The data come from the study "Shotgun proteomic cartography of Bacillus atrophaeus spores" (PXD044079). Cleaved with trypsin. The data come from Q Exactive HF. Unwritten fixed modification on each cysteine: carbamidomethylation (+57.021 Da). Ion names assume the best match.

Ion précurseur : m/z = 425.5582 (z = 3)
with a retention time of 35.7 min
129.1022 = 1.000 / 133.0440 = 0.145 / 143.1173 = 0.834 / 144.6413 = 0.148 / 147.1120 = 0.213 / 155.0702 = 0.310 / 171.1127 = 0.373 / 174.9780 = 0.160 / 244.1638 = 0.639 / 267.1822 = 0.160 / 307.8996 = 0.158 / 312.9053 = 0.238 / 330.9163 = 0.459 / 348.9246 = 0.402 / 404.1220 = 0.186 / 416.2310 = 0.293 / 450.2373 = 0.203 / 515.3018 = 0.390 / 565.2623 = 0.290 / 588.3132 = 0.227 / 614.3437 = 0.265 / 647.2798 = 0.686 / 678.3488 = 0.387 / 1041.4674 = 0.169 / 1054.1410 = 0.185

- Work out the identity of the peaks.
  y1 +K at 147.1120, y2 +P at 244.1638, y5 +CEN at 647.2798, b4 at 416.2310, b5 +V at 515.3018, y1-H2O at 129.1022, b3-H2O at 267.1822, internal CEN at 404.1220, imm. C(cam) at 133.0440

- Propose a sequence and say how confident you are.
  GKVMVICENPK
How sure: almost certain, 99%